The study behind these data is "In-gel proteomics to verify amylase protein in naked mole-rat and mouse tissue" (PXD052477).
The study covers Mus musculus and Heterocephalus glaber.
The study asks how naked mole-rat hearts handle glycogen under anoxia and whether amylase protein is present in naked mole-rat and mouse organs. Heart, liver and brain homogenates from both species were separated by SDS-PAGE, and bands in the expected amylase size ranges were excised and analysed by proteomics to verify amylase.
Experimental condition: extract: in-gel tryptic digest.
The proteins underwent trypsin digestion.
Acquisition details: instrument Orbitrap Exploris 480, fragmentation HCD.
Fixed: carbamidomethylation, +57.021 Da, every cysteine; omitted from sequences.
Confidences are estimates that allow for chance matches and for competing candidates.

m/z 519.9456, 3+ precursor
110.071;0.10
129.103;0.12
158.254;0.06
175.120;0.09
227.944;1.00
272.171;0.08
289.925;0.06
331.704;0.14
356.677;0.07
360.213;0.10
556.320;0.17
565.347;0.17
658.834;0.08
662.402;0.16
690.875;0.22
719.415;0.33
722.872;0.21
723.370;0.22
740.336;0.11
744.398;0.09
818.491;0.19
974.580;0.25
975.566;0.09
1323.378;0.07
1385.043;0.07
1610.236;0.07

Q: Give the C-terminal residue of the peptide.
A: Lysine [K].

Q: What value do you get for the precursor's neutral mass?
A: 1556.815 Da, where the mass equals 3 times (m/z − 1.00728).

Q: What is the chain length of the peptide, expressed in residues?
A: 14 amino acid residues.

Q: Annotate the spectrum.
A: 565.347 y4, 662.402 y5, 331.704 y5(2+), 719.415 y6, 360.213 y6(2+), 818.491 y7, 974.580 y9, 556.320 y10(2+), 722.872 y13(2+), 740.336 b7, 129.103 y1-18, 690.875 y13-64(2+), 110.071 immonium H, 723.370 y13(2+) isotope

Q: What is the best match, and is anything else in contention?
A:
  IDAM[Oxidation]HGVVGPYVRK (99%)

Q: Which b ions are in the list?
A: b7.

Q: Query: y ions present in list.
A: y4, y5, y6, y7, y9, y10 and y13.

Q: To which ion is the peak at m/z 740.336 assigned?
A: The m/z 740.336 peak is b7, meaning the first 7 residues (IDAMHGV), charge 1+.